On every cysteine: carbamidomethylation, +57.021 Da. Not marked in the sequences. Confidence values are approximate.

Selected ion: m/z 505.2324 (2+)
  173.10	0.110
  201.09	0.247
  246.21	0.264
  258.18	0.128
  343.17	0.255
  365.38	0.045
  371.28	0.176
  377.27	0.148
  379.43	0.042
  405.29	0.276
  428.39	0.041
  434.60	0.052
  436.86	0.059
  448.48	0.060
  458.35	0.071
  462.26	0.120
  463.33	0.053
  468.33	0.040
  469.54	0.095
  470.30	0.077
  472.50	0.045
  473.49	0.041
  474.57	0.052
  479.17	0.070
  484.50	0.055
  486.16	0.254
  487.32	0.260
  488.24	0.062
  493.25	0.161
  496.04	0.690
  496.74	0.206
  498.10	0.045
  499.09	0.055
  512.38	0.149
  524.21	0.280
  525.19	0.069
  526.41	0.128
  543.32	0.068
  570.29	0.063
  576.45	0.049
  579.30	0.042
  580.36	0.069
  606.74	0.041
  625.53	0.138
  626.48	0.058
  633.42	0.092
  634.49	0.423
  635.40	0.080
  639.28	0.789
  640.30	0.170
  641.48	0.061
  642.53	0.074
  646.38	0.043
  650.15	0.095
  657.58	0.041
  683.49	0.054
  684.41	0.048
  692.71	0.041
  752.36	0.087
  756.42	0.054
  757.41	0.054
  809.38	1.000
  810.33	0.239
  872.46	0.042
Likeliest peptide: AEGLDFSDR 99%
Elemental formula: C42H64N12O17
Calculated mass: 1008.4512 Da
Mass error: -1.0 ppm
Bonds covered: 5 of 8
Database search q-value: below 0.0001
Residues the ladder does not order: A1-E2, S7-R9
Peaks accounted for:
173.10,a2
201.09,b2
258.18,b3
343.17,a4
371.28,b4
377.27,y3
405.29,y7++
468.33,b5-H2O
486.16,b5
496.04,precursor-H2O++
524.21,y4
525.19,y4 iso1
633.42,b6
639.28,y5
640.30,y5 iso1
752.36,y6
809.38,y7
810.33,y7 iso1

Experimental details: Taxon: Magallana gigas. Sample details: material: gill mitochondria; extract: phosphoprotein-enriched mitochondrial proteins. The peptides result from digestion with trypsin. MS2 resolution: low (0.5 m/z tolerance).